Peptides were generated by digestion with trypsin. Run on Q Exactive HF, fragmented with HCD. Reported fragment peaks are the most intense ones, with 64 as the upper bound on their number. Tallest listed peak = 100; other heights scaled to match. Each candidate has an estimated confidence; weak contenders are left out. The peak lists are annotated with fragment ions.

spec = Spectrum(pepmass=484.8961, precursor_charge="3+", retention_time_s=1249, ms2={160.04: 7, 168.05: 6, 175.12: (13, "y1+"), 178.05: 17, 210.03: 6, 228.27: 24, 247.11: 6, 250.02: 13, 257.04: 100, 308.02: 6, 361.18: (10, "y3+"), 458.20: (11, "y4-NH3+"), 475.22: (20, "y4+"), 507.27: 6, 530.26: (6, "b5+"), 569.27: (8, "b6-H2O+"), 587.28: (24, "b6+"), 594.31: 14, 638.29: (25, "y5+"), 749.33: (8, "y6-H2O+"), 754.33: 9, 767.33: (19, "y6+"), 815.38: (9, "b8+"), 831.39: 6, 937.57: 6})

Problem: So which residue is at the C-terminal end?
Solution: R, arginine.

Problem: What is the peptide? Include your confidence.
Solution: KGTNEGVEYNGER
Estimated confidence: very strong, 99%
Close rivals: none close

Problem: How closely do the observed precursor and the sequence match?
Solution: From the calculated m/z, 484.8953, an error of +1.6 ppm follows.

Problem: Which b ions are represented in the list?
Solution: b5, b6 and b8.